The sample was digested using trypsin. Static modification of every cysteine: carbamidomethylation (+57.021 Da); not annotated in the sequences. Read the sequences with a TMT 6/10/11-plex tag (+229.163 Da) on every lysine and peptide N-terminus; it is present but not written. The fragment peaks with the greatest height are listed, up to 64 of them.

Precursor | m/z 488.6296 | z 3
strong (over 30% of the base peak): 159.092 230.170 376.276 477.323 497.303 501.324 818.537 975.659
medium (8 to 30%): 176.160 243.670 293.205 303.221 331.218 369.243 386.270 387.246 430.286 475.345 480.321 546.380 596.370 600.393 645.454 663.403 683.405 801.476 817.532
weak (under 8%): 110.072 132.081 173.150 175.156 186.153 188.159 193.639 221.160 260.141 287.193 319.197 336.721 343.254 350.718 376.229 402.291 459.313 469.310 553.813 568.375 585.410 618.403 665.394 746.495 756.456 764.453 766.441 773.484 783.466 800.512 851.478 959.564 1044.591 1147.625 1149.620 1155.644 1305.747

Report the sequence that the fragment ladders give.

Precursor at m/z 488.6296 and 3+, hence neutral mass 1462.867 Da.

Starting from water plus a proton (19.018), the y series reads from the C-terminus:
y1 376.276: +357.258 = K(+229.16)
y2 477.323: +101.047 = T
y3 663.403: +186.080 = W
y4 764.453: +101.050 = T
y5 851.478: +87.025 = S
Beyond the last y ion, up to the whole peptide (MH+): 612.40 = a gap that this step does not resolve

b ions in order from the N-terminus, measured from a proton (1.007):
b1 386.270: +385.263 = R with the terminal +229.16
b? 801.476: +415.206 = a gap that this step does not resolve
From the last b ion up to MH+ less water: 644.39 = a gap that this step does not resolve

The complement of y 851.478 lies 227.13 from b 386.270: perhaps A + R, or L/I + N, or Q + V (order unknown)

Putting the steps together: R<gap 227.13>STWTK. This is not a full sequence.

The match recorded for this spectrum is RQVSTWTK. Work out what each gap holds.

- QV: calculated 227.127, observed 227.13
Whole peptide: calculated 1462.866 Da, measured 1462.867.

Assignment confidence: confident
Ion assignments: 376.276 is y1, 477.323 is y2, 663.403 is y3, 764.453 is y4, 851.478 is y5, 386.270 is b1, 193.639 is b1(2+), 350.718 is b4(2+), 801.476 is b5, 459.313 is y2-18, 497.303 is b2-17, 596.370 is b3-17, 683.405 is b4-17, 783.466 is b5-18, 773.484 is a5, 159.092 is imm(W), 230.170 is cleaved tag